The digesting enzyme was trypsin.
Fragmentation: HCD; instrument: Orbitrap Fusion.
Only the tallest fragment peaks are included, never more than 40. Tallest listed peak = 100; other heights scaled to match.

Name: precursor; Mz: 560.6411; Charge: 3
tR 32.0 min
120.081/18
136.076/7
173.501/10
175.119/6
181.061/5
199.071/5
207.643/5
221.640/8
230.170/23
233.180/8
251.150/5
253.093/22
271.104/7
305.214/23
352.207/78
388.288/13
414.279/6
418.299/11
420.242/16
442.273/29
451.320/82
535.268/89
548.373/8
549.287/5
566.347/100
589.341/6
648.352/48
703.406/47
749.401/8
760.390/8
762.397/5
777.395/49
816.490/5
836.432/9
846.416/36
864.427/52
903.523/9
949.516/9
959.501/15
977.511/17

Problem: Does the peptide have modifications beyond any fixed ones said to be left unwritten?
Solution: Yes, it bears a TMTpro tag on the N-terminus and a TMTpro tag on K9.

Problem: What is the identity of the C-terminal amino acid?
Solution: K, that is, lysine.

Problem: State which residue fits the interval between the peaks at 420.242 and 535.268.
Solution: Gap of 115.026 observed, consistent with residue mass 115.027 for aspartate (D).

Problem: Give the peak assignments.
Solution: y1 +K(+304.21) = 451.320; y2 +D = 566.347; y3 +H = 703.406; y3^2 = 352.207; y4 +L = 816.490; y5 +S = 903.523; b1 +(+304.21)-D = 420.242; b2 +D = 535.268; b3 +I = 648.352; b4 +E = 777.395; b5 +S = 864.427; b6 +L = 977.511; b5-H2O = 846.416; b6-H2O = 959.501; a4 = 749.401; a5 = 836.432; a6 = 949.516; int(LH) = 251.150; int(HD) = 253.093; whole tag = 305.214

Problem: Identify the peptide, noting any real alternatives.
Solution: {"(+304.21)-DDIESLHDK(+304.21)": "99%"}

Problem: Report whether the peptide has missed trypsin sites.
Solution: No.

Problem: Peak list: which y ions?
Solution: y1, y2, y3, y4 and y5.